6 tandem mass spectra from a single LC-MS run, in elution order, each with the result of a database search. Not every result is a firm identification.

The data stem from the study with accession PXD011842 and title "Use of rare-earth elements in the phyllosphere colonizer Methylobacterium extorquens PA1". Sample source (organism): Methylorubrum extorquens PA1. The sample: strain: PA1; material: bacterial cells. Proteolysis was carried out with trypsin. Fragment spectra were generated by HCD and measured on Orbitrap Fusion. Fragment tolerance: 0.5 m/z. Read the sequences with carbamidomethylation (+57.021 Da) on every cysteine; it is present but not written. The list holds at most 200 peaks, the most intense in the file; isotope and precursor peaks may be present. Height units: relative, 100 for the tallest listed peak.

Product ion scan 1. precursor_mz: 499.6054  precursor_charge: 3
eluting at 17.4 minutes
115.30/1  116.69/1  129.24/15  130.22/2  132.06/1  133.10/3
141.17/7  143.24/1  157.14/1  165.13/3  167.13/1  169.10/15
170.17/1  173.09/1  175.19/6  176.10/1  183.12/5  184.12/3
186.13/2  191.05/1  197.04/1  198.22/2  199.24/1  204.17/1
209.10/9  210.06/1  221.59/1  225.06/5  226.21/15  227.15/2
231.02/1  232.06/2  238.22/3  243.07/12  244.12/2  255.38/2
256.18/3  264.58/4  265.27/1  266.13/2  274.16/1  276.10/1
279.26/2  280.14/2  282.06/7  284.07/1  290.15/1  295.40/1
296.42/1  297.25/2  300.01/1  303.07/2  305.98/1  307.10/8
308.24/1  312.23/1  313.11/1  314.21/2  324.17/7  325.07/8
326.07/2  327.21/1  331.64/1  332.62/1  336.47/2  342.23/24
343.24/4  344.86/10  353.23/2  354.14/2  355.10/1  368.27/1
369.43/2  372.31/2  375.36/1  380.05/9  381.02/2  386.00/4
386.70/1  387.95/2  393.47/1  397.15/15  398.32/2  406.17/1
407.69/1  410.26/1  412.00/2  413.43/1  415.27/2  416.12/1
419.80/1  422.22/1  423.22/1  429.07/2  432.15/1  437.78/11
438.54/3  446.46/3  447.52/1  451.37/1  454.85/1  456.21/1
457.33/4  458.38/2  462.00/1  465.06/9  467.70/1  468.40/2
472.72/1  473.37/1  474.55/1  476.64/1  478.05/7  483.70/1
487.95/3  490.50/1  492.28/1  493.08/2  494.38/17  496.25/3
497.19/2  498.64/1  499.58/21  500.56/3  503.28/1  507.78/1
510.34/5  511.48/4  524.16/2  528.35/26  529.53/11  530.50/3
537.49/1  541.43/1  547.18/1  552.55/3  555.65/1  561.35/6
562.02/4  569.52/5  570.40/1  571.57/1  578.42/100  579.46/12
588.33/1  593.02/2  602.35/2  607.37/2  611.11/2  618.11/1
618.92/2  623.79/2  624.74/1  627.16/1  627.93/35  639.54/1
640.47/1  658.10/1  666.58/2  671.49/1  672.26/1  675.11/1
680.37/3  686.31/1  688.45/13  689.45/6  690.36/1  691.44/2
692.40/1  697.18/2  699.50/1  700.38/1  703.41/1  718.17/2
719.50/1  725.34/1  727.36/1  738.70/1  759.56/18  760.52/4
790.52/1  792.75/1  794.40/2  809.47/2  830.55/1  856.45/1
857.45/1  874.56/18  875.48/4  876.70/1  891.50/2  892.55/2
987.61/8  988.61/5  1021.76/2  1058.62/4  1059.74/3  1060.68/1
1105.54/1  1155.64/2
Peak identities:
ion	m/z
y1 +R	175.19
y4 +PQK	528.35
y5 +C	688.45
y5 2+	344.86
y6 +A	759.56
y6 2+	380.05
y7 +N[Deamidated]	874.56
y7 2+	437.78
y8 +L	987.61
y8 2+	494.38
y9 +A	1058.62
y10 2+ +P	578.42
y11 2+ +V	627.93
b2 +NK	243.07
b3 +V	342.23
b5 +PA	510.34
b8 +LN[Deamidated]A	809.47
b2-NH3	226.21
y4 M+1	529.53
y5 M+1	689.45
y6 M+1	760.52
y7 M+1	875.48
y8 M+1	988.61
y9 M+1	1059.74
Peptide candidates:
* NKVPALN[Deamidated]ACPQKR (99%)

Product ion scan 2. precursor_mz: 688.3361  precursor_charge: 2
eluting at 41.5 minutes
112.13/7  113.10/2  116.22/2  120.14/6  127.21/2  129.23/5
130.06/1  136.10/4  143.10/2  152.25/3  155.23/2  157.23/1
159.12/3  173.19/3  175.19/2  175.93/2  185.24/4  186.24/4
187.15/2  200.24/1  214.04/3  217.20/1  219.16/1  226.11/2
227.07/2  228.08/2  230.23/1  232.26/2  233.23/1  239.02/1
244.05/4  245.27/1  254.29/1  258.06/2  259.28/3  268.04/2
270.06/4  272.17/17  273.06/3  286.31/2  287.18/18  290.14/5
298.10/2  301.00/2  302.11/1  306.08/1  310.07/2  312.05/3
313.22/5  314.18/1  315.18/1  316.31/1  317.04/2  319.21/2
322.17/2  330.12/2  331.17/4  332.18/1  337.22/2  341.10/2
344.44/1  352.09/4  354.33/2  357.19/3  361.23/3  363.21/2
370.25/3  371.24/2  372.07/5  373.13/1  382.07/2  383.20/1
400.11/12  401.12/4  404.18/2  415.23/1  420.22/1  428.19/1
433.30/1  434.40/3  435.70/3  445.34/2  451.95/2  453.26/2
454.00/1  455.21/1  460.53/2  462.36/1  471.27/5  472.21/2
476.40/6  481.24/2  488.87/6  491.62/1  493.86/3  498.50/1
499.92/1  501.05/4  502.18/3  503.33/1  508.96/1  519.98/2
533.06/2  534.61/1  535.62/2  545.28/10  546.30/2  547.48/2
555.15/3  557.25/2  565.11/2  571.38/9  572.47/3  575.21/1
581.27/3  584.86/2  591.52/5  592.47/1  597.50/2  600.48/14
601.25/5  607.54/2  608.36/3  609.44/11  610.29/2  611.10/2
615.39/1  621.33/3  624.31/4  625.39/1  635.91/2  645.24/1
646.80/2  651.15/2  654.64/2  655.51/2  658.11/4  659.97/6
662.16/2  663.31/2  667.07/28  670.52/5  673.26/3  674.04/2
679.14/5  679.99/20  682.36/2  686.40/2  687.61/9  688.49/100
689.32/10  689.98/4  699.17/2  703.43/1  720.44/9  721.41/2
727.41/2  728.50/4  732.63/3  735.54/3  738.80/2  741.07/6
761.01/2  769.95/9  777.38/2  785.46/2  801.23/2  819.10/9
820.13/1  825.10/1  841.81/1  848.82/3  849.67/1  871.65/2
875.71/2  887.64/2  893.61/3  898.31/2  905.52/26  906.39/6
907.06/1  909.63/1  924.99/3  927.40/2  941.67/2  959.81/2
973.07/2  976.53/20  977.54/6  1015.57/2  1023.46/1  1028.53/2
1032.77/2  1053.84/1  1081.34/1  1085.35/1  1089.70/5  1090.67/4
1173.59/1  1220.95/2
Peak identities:
ion	m/z
y1 +R	175.19
y2 +G	232.26
y3 +V	331.17
y6 +EME	720.44
y8 +GK	905.52
y9 +A	976.53
y9 2+	488.87
y10 +L	1089.70
y10 2+	545.28
y11 2+ +Q	609.44
b1 +[Carbamyl]-D	159.12
b2 +Q	287.18
b3 +L	400.11
b4 +A	471.27
b7 +GKE	785.46
y3-H2O	313.22
b2-NH3	270.06
b9-NH3	1028.53
b3 M+1	401.12
b4 M+1	472.21
y6 M+1	721.41
y8 M+1	906.39
y9 M+1	977.54
y10 M+1	1090.67
Peptide candidates:
* [Carbamyl]-DQLAGKEMEVGR (85%)

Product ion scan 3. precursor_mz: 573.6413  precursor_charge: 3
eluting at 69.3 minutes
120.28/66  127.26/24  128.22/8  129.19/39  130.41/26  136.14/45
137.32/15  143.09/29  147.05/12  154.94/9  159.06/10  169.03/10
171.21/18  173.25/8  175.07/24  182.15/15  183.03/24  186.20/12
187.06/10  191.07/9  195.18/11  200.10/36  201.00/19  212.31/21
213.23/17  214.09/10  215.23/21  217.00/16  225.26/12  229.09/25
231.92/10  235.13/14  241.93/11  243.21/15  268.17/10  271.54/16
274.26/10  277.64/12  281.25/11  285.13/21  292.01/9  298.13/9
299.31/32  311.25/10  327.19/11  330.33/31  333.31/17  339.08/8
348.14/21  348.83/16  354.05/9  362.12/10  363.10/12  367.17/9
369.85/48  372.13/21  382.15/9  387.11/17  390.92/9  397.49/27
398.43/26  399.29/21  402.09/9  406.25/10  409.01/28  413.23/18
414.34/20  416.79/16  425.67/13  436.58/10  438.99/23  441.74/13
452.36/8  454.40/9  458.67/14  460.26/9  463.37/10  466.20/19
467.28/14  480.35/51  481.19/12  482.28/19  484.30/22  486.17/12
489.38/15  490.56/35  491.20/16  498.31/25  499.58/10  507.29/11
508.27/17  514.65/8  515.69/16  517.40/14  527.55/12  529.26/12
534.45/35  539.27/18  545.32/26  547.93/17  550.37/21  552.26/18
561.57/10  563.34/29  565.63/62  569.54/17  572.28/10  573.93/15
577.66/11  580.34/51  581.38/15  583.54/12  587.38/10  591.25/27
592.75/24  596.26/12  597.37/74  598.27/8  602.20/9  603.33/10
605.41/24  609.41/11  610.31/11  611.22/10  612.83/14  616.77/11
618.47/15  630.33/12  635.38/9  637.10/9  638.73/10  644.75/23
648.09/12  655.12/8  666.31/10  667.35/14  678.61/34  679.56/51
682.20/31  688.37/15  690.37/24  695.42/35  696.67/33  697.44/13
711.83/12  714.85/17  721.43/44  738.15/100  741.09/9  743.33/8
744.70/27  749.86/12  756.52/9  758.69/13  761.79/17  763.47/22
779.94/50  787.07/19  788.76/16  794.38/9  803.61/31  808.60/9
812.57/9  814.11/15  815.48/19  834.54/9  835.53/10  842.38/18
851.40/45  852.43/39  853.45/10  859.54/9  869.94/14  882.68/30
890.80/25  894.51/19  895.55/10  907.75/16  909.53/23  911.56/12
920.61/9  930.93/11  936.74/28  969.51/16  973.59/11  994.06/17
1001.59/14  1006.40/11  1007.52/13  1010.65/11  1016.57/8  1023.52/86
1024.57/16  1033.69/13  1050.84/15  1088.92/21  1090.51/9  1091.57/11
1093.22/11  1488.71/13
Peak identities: nothing assigned
Peptide candidates: no reliable match

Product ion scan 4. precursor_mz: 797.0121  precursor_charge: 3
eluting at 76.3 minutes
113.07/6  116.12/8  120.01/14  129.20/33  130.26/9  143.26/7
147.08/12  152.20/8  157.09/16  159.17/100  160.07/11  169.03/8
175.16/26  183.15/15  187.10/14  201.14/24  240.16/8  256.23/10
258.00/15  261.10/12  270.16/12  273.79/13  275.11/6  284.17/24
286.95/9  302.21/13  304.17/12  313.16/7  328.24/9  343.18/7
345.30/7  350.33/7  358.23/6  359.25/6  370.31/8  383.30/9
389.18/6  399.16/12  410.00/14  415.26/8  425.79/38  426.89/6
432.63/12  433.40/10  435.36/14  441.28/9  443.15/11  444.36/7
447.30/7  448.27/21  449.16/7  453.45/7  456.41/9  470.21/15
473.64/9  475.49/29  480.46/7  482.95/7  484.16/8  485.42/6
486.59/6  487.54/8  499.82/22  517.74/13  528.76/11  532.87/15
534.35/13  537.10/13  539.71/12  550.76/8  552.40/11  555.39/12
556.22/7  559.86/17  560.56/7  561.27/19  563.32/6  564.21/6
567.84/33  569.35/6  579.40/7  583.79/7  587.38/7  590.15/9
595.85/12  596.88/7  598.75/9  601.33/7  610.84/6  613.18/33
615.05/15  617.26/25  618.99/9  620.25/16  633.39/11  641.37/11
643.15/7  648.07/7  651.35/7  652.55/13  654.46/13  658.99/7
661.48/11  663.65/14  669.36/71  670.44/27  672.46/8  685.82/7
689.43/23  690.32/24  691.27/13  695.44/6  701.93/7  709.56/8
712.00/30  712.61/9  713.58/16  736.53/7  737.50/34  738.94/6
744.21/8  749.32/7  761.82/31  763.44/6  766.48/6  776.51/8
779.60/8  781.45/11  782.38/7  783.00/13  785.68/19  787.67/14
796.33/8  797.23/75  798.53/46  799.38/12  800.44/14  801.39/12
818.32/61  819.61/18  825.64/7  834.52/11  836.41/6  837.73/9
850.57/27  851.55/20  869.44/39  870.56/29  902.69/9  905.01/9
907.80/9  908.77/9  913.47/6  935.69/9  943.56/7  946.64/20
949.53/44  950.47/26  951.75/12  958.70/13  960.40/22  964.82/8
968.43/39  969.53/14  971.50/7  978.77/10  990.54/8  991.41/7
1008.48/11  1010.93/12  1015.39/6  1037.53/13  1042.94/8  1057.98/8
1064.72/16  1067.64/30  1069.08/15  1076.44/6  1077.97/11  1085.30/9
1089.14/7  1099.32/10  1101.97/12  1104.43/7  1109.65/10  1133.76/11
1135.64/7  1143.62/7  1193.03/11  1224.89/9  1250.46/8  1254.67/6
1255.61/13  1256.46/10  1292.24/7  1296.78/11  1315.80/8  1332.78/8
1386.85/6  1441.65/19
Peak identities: nothing assigned
Peptide candidates: unassigned

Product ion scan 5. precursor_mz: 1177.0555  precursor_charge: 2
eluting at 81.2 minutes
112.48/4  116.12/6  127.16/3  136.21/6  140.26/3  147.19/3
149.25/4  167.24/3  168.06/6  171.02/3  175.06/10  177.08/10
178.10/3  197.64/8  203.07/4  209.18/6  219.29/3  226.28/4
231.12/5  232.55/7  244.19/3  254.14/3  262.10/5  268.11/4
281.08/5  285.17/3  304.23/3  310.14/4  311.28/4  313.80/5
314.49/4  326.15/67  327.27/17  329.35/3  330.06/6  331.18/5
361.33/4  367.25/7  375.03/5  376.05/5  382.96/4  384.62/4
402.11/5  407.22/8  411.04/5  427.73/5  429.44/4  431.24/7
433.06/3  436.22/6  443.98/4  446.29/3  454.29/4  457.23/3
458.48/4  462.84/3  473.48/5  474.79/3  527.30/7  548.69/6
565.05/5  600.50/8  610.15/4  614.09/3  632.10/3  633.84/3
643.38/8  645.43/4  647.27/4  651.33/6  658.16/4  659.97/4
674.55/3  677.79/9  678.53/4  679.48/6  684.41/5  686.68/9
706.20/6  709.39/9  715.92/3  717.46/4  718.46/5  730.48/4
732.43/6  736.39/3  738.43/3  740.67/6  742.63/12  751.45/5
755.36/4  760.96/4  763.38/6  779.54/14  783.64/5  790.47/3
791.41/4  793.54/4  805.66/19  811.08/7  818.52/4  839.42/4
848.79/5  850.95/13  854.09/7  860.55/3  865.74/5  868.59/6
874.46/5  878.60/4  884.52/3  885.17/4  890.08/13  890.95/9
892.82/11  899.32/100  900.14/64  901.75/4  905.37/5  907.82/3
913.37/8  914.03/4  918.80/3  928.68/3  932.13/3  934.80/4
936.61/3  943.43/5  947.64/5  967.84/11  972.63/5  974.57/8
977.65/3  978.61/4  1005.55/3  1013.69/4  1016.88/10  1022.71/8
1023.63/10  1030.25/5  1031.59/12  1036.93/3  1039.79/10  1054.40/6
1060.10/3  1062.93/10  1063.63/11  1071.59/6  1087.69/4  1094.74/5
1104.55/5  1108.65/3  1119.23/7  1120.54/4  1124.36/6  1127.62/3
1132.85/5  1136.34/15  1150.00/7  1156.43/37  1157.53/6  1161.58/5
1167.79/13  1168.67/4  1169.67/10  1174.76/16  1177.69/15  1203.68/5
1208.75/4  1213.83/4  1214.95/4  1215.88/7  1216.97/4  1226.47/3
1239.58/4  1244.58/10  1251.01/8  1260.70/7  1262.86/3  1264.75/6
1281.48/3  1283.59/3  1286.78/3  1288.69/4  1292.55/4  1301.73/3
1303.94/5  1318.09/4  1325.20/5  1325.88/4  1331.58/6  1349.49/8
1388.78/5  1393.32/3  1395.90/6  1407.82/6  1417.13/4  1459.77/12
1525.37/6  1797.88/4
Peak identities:
ion	m/z
y1 +R	175.06
y4 +GQA	431.24
y6 +TD	647.27
y10	1005.55
y12 +SF	1239.58
y17 2+	899.32
b2 +TE	231.12
y17-H2O 2+	890.08
b3-H2O	310.14
a2	203.07
precursor-H2O 2+	1167.79
Peptide candidates:
* TEPLDPPTDFSFTVSATDGQAR as its M+1 isotope (25%)

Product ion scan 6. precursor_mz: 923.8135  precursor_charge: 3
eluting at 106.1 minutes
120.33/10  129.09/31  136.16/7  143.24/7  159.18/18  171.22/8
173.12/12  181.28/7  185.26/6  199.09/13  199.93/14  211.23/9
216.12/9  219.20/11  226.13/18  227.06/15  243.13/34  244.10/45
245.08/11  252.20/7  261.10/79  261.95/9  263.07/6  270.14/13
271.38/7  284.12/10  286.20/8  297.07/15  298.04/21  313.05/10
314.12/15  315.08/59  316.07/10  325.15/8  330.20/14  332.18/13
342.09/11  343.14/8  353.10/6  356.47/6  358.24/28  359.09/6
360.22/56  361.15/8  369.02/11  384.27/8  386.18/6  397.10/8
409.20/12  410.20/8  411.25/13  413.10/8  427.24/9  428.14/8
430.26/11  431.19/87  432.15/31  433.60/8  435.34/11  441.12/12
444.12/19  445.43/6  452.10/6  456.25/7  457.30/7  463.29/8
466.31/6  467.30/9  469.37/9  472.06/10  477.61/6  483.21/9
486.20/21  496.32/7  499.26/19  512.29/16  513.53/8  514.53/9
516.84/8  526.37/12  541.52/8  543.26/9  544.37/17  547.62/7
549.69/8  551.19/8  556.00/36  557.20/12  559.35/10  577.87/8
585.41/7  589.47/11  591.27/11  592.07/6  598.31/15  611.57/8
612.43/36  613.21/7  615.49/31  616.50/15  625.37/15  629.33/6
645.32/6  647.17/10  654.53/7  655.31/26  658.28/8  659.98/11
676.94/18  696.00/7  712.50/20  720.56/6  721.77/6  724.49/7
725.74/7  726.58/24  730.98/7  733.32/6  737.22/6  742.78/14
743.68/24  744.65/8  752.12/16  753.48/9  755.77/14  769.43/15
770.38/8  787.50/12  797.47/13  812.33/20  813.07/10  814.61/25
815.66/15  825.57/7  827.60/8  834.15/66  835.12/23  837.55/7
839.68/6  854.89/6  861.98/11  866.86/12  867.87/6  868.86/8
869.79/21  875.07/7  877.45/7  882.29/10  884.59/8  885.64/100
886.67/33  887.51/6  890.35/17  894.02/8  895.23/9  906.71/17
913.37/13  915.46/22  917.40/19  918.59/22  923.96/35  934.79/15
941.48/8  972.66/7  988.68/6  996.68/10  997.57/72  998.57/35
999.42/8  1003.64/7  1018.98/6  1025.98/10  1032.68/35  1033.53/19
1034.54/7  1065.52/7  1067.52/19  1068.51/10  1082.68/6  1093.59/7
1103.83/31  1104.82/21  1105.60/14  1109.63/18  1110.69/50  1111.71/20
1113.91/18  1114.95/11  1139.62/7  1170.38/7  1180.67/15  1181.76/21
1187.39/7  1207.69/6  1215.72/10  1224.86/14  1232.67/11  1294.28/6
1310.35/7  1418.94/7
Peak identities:
ion	m/z
y2 +NK	261.10
y3 +V	360.22
y4 +A	431.19
y5 +L	544.37
y6 +A	615.49
y7 +Q	743.68
y8 +A	814.61
y9 +A	885.64
y10 +F	1032.68
y11 +A	1103.83
y12 +E	1232.67
b3 +[Carbamyl]-AGW	358.24
b6 +KPA	654.53
b9 +DLD	997.57
b10 +L	1110.69
b10 2+	556.00
b11 2+ +I	612.43
b12 2+ +E	676.94
b13 2+ +A	712.50
b15 2+ +NE	834.15
b16 2+ +A	869.79
b21 2+	1113.91
y12-NH3	1215.72
b10-NH3	1093.59
a10	1082.68
b7 or b14 2+	769.43
imm W	159.18
b3 M+1	359.09
y3 M+1	361.15
y4 M+1	432.15
y6 M+1	616.50
y7 M+1	744.65
y8 M+1	815.66
y9 M+1	886.67
b9 M+1	998.57
y10 M+1	1033.53
y11 M+1	1104.82
b10 M+1	1111.71
Peptide candidates:
* [Carbamyl]-AGWKPADLDLIEANEAFAAQALAVNK (75%)
* AGWK[Carbamyl]PADLDLIEANEAFAAQALAVNK (10%)
Positional isomers that this scan does not fully resolve.